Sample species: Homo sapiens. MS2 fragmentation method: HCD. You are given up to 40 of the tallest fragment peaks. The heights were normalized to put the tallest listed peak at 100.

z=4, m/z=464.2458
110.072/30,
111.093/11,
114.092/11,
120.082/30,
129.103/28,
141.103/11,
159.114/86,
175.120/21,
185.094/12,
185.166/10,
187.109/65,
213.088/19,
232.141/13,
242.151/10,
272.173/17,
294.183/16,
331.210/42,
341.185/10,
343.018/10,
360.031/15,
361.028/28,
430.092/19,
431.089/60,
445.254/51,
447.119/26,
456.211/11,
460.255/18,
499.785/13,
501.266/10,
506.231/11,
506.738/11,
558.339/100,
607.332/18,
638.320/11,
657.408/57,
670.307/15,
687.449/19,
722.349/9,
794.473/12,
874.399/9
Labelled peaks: 175.120 (y1 +R), 232.141 (y2 +G), 331.210 (y3 +V), 445.254 (y4 +N), 558.339 (y5 +I), 657.408 (y6 +V), 794.473 (y7 +H), 499.785 (y9^2+ +GF), 187.109 (b2 +VS), 159.114 (a2), 185.094 (internal-SP), 213.088 (internal-PD), 341.185 (internal-PDK), 456.211 (internal-PDKD), 670.307 (internal-PDKDVD), 110.072 (immonium H), 120.082 (immonium F)
Putative peptide: VSPDKDVDGFHVINVGR
Est. probability: 99%
Mods: none
Precursor error: +5.9 ppm
Share of listed intensity explained: 60%
Taxon: Homo sapiens
Measured neutral mass: 1852.954 Da
Residues the ladder does not order: V1-S2, P3-D8, G9-F10